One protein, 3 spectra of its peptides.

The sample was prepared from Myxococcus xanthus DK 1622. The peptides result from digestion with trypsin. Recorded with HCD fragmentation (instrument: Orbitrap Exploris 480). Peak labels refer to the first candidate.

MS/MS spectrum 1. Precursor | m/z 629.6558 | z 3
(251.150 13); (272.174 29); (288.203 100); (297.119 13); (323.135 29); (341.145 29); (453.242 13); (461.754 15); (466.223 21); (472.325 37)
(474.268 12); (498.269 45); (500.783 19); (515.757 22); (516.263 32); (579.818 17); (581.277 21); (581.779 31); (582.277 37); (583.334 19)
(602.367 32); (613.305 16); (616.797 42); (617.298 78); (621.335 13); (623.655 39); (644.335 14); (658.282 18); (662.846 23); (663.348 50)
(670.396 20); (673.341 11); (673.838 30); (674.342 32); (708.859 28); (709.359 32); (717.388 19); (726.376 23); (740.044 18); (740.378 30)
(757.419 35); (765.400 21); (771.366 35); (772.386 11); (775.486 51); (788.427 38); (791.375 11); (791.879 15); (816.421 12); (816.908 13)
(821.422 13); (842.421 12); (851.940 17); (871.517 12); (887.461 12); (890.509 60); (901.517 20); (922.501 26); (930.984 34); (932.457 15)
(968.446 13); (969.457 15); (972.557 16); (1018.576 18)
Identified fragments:
  288.203 y2
  623.655 precursor-18(3+)
  788.427 y7
  602.367 y5
  709.359 y12(2+)+i
  341.145 b3-17
  708.859 y12(2+)
  765.400 y13(2+)
  901.517 y8
  717.388 y6
  579.818 y10(2+)
  972.557 y9
  791.879 b14-17(2+)
  969.457 b8-18+i
  644.335 y11(2+)
  453.242 b4-18
  968.446 b8-18
  474.268 y4
  791.375 b14-18(2+)
Sequences that fit: {"QTQLEEWALADKADLR": "99%"}

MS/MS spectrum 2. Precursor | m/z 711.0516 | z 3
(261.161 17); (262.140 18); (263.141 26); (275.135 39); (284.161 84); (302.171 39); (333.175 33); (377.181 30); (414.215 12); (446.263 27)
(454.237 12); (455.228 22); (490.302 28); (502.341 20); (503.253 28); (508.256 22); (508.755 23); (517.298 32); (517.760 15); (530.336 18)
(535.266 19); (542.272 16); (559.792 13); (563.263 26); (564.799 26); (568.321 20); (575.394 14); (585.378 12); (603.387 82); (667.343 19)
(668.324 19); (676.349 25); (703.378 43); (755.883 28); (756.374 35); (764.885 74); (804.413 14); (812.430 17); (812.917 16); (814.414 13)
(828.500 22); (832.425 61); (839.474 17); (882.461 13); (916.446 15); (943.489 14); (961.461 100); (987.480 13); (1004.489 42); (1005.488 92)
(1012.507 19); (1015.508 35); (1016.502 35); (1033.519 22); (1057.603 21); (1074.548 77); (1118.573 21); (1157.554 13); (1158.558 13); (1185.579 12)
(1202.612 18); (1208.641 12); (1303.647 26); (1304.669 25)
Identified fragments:
  961.461 y8
  603.387 b5
  1074.548 y9
  764.885 y13(2+)
  832.425 y7
  703.378 y6
  756.374 y13-17(2+)
  333.175 y3
  517.298 y5
  490.302 b4
  755.883 y13-18(2+)
  446.263 y4
  1303.647 y11
  455.228 int PQTQ
  828.500 b7
  1057.603 b9
  502.341 int KLFL
  1202.612 y10
  262.140 y2
  812.430 y14-18(2+)
  261.161 int LF
  812.917 y14-17(2+)
  575.394 a5
  814.414 y7-18
  1185.579 y10-17
  585.378 b5-18
Sequences that fit: {"TKLFLPQTQLEEWALADK": "99%"}

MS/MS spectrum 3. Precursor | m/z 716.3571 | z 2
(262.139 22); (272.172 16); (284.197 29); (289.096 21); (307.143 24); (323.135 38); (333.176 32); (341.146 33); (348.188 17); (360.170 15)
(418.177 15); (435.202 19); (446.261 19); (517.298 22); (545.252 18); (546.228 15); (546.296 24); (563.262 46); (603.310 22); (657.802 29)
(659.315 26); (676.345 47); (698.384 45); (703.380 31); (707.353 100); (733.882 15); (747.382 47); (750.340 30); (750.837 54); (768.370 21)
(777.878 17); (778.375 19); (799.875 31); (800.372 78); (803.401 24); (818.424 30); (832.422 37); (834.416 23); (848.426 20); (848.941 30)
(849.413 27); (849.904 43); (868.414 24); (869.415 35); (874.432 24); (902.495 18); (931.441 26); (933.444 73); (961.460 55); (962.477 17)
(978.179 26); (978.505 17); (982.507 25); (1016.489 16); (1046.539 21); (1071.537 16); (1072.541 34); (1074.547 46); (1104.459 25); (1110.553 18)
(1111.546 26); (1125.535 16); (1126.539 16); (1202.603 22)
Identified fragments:
  707.353 precursor-18(2+)
  961.460 y8
  1074.547 y9
  832.422 y7
  341.146 b3-17
  333.176 y3
  703.380 y6
  517.298 y5
  1202.603 y10
  262.139 y2
  446.261 y4
Sequences that fit: {"QTQLEEWALADK": "99%"}

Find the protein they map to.
Uncharacterized protein (MXAN_2653, Q1D901).

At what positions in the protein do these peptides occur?
TKLFLPQTQLEEWALADK (29-46), QTQLEEWALADK (35-46), QTQLEEWALADKADLR (35-50).

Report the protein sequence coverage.
They account for 22 of the protein's 153 residues (14%).